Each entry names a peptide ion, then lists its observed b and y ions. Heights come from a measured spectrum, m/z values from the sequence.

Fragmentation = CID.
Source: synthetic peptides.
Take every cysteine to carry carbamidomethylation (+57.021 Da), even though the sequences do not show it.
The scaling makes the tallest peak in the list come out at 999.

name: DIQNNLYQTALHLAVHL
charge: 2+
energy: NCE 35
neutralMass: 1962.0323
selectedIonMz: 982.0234
mz: [357.177,368.229,437.269,439.266,471.220,487.793,552.350,585.263,633.354,689.409,698.347,706.352,746.917,762.894,798.412,802.493,803.939,847.947,861.410,867.968,873.531,916.476,924.510,974.578,989.469,1090.516,1102.637,1161.553,1265.700,1274.638,1378.784,1411.696,1492.827,1524.781,1595.818,1606.870,1694.886,1734.929]
y: [40,100,20,210,60,30,230,120,70,589,360,250,110,40,90,470,300,200,160,290,440,959,539,150,40,100,420,130,999,150,300,260,140,370,330,110,769,10]
assignment: ["b3+","y3+","y8++","y4+","b4+","y9++","y5+","b5+","y11++","y6+","b6+","b12++","y13++","b13++","b14++","y7+","y14++","b15++","b7+","y15++","y8+","b16++","y16++","y9+","b8+","b9+","y10+","b10+","y11+","b11+","y12+","b12+","y13+","b13+","b14+","y14+","b15+","y15+"]

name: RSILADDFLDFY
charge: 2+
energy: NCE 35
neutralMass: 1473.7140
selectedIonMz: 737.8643
mz: [329.150,357.224,386.203,444.177,459.738,470.309,516.280,541.346,557.261,573.793,647.327,656.373,704.329,771.400,819.356,918.468,934.383,1005.420,1031.552,1118.504,1146.579,1293.647]
y: [300,70,10,110,30,130,80,130,90,470,999,110,50,90,20,220,40,50,430,30,759,160]
assignment: ["y2+","b3+","b7++","y3+","b8++","b4+","b9++","b5+","y4+","b10++","b11++","b6+","y5+","b7+","y6+","b8+","y7+","y8+","b9+","y9+","b10+","b11+"]

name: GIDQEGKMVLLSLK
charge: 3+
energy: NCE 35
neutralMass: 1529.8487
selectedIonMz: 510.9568
mz: [171.113,260.197,286.140,287.202,336.736,347.229,402.257,430.203,460.313,466.304,479.737,494.815,536.279,543.241,559.336,573.397,592.821,600.262,623.365,636.337,672.465,680.879,728.357,803.506,859.398,958.466]
y: [40,10,10,20,40,90,20,70,180,180,190,50,100,20,30,370,70,10,50,20,70,999,30,20,70,30]
assignment: ["b2+","y2+","b3+","y5++","y6++","y3+","y7++","b8++","y4+","y8++","b9++","y9++","b10++","b5+","y10++","y5+","b11++","b6+","y11++","b12++","y6+","y12++","b7+","y7+","b8+","b9+"]

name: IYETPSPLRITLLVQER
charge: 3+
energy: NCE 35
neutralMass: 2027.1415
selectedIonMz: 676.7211
mz: [277.155,379.232,406.197,432.220,507.245,529.287,531.289,564.348,585.830,604.298,620.890,636.353,644.373,669.417,692.895,712.933,749.437,757.457,761.459,788.383,798.972,811.983,858.504,863.001,876.504,901.467,927.522,958.036,971.588]
y: [110,10,50,40,110,20,90,30,40,20,40,100,130,30,60,20,70,60,799,10,30,390,30,90,999,30,10,130,10]
assignment: ["b2+","y6++","b3+","y3+","b4+","b9++","y4+","y9++","b10++","b5+","y10++","b11++","y5+","y11++","b12++","y12++","b13++","y6+","y13++","b7+","b14++","y14++","y7+","b15++","y15++","b8+","b16++","y16++","y8+"]

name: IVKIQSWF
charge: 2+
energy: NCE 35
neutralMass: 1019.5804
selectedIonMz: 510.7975
mz: [166.086,213.160,227.673,335.218,341.255,352.166,404.721,428.258,439.198,454.339,567.256,582.397,669.429,680.340,808.435,855.509,907.504]
y: [260,310,20,40,90,90,50,360,340,210,70,559,100,130,999,589,70]
assignment: ["y1+","b2+","b4++","b6++","b3+","y2+","y6++","b7++","y3+","b4+","y4+","b5+","b6+","y5+","y6+","b7+","y7+"]

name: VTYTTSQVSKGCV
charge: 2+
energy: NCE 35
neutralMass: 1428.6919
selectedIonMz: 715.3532
mz: [325.171,335.138,364.187,432.716,463.233,465.234,483.240,533.763,548.288,550.265,566.282,576.798,615.295,649.334,653.314,656.814,665.819,777.392,781.373,864.424,880.441,965.472,967.473,1066.520,1095.568,1152.589,1229.583]
y: [60,120,20,40,160,120,120,20,180,320,120,120,440,500,200,999,400,140,80,160,160,240,40,140,260,120,60]
assignment: ["y6++","y3+","b3+","y8++","y4+","b4+","y9++","y10++","b10++","y5+","b5+","b11++","y11++","y6+","b6+","b12++","y12++","y7+","b7+","y8+","b8+","y9+","b9+","y10+","b10+","b11+","y11+"]

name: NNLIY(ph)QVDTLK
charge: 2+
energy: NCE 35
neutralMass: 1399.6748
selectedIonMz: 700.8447
mz: [229.093,342.177,361.245,455.261,476.271,530.260,575.340,586.802,643.823,826.349,925.418,946.428,1040.445,1059.512,1141.493,1172.596,1254.577]
y: [120,470,70,180,120,30,50,190,70,20,60,999,50,689,30,220,40]
assignment: ["b2+","b3+","y3+","b4+","y4+","y8++","y5+","y9++","y10++","b6+","b7+","y7+","b8+","y8+","b9+","y9+","b10+"]

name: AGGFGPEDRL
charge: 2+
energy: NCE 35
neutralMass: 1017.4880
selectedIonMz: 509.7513
mz: [186.087,288.203,315.166,333.156,343.677,390.177,403.230,417.211,444.204,445.722,474.233,487.230,532.273,616.273,629.325,686.347,731.299,833.415,887.401,890.437,947.458]
y: [30,90,70,140,110,200,90,270,250,300,220,120,30,130,619,999,40,50,50,30,10]
assignment: ["b3+","y2+","y5++","b4+","y6++","b5+","y3+","y7++","b9++","y8++","y9++","b6+","y4+","b7+","y5+","y6+","b8+","y7+","b9+","y8+","y9+"]

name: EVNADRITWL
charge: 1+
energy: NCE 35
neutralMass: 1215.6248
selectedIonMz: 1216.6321
mz: [529.225,685.326,688.414,798.410,803.441,874.478,899.458,988.521,1085.537,1087.589]
y: [20,180,999,20,40,80,80,40,440,589]
assignment: ["b5+","b6+","y5+","b7+","y6+","y7+","b8+","y8+","b9+","y9+"]

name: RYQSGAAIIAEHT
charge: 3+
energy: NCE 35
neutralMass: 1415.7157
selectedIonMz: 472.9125
mz: [257.124,285.648,332.164,342.190,367.683,377.708,386.167,413.227,424.225,441.738,448.230,457.204,480.767,516.285,570.288,580.807,592.284,649.336,663.321,683.372,734.358,754.409,847.442]
y: [20,140,50,140,320,60,220,60,999,20,10,430,220,310,689,90,20,270,90,100,350,20,200]
assignment: ["y2+","y5++","b6++","y6++","b7++","y7++","y3+","y8++","b8++","y9++","b3+","y4+","b9++","b10++","y5+","b11++","b5+","b12++","b6+","y6+","b7+","y7+","b8+"]